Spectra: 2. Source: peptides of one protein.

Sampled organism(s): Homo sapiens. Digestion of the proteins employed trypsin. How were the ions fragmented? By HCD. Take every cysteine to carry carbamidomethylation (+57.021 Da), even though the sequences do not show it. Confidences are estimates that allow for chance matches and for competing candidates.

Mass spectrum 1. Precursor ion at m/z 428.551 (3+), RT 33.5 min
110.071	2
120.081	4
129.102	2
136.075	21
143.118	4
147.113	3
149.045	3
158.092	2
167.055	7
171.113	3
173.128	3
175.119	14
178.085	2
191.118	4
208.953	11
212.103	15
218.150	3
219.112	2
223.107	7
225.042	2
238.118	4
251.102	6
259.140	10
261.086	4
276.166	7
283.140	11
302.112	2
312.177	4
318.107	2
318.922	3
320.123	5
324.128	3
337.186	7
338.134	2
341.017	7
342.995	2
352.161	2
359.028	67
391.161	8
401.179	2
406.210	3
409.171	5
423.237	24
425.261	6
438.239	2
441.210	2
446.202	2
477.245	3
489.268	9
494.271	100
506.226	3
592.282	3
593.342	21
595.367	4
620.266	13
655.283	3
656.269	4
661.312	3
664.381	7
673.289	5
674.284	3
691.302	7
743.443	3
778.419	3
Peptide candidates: {"YSSAPNAVAFTR": 0.99}
Peak annotations:
120.081 imm. F
136.075 imm. Y
143.118 internal AV-CO
158.092 y(1)-NH3
171.113 internal AV
175.119 y(1)
191.118 internal AF-CO
212.103 internal PN
219.112 internal AF
223.107 a(2)
251.102 b(2)
259.140 y(2)-NH3
276.166 y(2)
283.140 internal APN
320.123 b(3)-H2O
338.134 b(3)
391.161 b(4)-H2O
406.210 y(3)-NH3
409.171 b(4)
423.237 y(3)
438.239 y(8) 2+
477.245 y(4)-NH3
494.271 y(4)
506.226 b(5)
593.342 y(5)
620.266 b(6)
664.381 y(6)
673.289 b(7)-H2O
674.284 b(7)-NH3
691.302 b(7)
778.419 y(7)

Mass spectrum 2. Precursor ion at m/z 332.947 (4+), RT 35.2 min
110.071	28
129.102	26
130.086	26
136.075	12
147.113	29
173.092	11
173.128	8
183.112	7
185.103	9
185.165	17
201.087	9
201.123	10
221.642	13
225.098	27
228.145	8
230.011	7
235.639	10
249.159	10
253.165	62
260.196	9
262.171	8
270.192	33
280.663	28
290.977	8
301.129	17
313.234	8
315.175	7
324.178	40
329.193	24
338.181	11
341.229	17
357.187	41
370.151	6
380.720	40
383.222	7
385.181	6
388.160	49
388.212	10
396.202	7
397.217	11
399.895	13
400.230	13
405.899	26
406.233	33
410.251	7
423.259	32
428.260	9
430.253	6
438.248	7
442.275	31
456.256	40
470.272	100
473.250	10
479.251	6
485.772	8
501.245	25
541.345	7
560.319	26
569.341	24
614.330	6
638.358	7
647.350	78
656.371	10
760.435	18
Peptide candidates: {"IRAEVLSHYIK": 0.99}
Peak annotations:
110.071 imm. H
129.102 y(1)-H2O
130.086 y(1)-NH3
136.075 imm. Y
147.113 y(1)
173.092 internal AE-CO
173.128 internal LS-CO
183.112 internal LS-H2O
201.087 internal AE
201.123 internal LS
225.098 internal SH
228.145 internal RA
235.639 b(4) 2+
253.165 b(2)-NH3
260.196 y(2)
270.192 b(2)
280.663 y(4) 2+
301.129 internal HY
313.234 a(3)
315.175 y(5)-H2O 2+
324.178 y(5) 2+
338.181 internal LSH
341.229 b(3)
357.187 internal RAE
370.151 internal SHY-H2O
380.720 y(6) 2+
388.160 internal SHY
405.899 y(10) 3+
406.233 y(3)-NH3
423.259 y(3)
430.253 y(7) 2+
442.275 a(4)
456.256 internal RAEV
470.272 b(4)
485.772 y(8)-H2O 2+
501.245 internal LSHY
541.345 a(5)
560.319 y(4)
569.341 b(5)
647.350 y(5)
760.435 y(6)

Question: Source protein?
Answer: Ras-specific guanine nucleotide-releasing factor RalGPS2 (RALGPS2, Q86X27).

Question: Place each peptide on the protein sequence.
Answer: YSSAPNAVAFTR (84-95), IRAEVLSHYIK (116-126).

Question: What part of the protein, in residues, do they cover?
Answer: 23 of 583 residues, which is 4%.